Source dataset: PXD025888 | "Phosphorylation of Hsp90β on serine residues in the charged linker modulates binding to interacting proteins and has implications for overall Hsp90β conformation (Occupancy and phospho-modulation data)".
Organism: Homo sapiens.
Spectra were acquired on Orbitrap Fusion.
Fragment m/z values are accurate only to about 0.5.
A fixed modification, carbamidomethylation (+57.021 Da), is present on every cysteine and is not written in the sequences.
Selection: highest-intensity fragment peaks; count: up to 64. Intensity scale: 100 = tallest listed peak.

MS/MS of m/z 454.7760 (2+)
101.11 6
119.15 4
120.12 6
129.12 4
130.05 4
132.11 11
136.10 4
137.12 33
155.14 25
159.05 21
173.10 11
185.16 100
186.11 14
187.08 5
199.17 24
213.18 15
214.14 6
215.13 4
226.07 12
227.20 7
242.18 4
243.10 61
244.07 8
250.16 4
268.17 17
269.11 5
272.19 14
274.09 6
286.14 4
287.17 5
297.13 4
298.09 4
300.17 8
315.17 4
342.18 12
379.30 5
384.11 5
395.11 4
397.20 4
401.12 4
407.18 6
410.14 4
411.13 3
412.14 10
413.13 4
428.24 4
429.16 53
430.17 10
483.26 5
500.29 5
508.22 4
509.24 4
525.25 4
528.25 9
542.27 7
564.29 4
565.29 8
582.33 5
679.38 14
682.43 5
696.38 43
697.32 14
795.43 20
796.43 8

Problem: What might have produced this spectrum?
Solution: LVNQWIK(+8)
Probability: 0.99

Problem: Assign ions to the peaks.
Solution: 185.16: a2, 696.38: y5, 137.12: y1-H2O, 155.14: y1, 159.05: imm W, 795.43: y6, 268.17: y2, 213.18: b2, 697.32: y5+i, 679.38: y5-NH3, 565.29: y4-NH3, 796.43: y6+i, 582.33: y4, 564.29: y4-H2O, 250.16: y2-H2O